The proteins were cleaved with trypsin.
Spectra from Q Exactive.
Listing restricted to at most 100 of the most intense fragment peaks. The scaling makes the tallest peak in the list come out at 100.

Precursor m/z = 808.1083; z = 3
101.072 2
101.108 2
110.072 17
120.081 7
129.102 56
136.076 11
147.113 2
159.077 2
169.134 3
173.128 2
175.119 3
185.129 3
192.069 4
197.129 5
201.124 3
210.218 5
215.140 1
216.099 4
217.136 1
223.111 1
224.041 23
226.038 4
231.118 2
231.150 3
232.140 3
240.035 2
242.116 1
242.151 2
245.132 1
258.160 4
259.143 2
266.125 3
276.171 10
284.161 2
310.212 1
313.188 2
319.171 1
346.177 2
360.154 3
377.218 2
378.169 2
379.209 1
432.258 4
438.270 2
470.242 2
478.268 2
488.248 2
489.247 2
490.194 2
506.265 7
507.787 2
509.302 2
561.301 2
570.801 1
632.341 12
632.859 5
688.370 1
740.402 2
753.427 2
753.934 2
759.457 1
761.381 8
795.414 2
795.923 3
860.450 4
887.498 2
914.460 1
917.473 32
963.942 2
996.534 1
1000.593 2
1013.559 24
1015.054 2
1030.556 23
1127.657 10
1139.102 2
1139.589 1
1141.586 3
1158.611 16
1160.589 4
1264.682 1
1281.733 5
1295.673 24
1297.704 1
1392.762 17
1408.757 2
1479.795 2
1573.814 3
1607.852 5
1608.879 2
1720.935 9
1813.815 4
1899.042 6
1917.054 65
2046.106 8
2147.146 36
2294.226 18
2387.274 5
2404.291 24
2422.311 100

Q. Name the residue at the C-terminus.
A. Arginine, R.

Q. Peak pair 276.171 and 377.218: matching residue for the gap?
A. Here the gap is 101.047, a match for threonine (T) with its residue mass of 101.048.

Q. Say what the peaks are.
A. 175.119: y1 +R, 232.140: y2 +G, 319.171: y3 +S, 432.258: y4 +L, 561.301: y5 +E, 632.341: y6 +A, 761.381: y7 +E, 860.450: y8 +V, 917.473: y9 +G, 1030.556: y10 +L, 1158.611: y11 +Q, 1295.673: y12 +H, 1408.757: y13 +L, 1479.795: y14 +A, 740.402: y14(2+), 1607.852: y15 +Q, 1720.935: y16 +I, 1917.054: y18 +PV, 2046.106: y19 +E, 2147.146: y20 +T, 2294.226: y21 +F, 276.171: b2 +KF, 377.218: b3 +T, 506.265: b4 +E, 507.787: b9(2+), 1127.657: b10 +L, 632.859: b11(2+) +H, 1392.762: b12 +Q, 753.427: b13(2+) +L, 1141.586: y11-NH3, 570.801: y11-H2O(2+), 795.414: y15-H2O(2+), 795.923: y15-NH3(2+), 1899.042: y18-H2O, 1015.054: y19-NH3(2+), 1139.102: y21-NH3(2+), 258.160: b2-H2O, 259.143: b2-NH3, 488.248: b4-H2O, 688.370: b12-NH3(2+), 101.108: a1, 478.268: a4, 2422.311: p, 169.134: internal PV-CO, 173.128: internal LS-CO, 185.129: internal AL, 197.129: internal PV, 201.124: internal LS, 242.151: internal IQ, 266.125: internal HQ, 310.212: internal PVI, 313.188: internal IQA, 360.154: internal FTE-H2O, 378.169: internal FTE, 379.209: internal LHQ, 438.270: internal PVIQ, 101.072: immonium Q, 110.072: immonium H, 120.081: immonium F, 753.934: b13(2+) isotope

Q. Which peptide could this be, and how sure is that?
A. KFTEPVIQALHQLGVEAELSGR
ID confidence: confident, 99%

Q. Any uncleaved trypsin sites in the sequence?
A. Number missed: 1, directly after K1.

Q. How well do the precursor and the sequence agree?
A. theoretical_mz=808.1078; error=+0.6 ppm.

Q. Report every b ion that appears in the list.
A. b2, b3, b4, b9, b10, b11, b12 and b13.

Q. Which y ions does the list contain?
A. y1, y2, y3, y4, y5, y6, y7, y8, y9, y10, y11, y12, y13, y14, y15, y16, y18, y19, y20 and y21.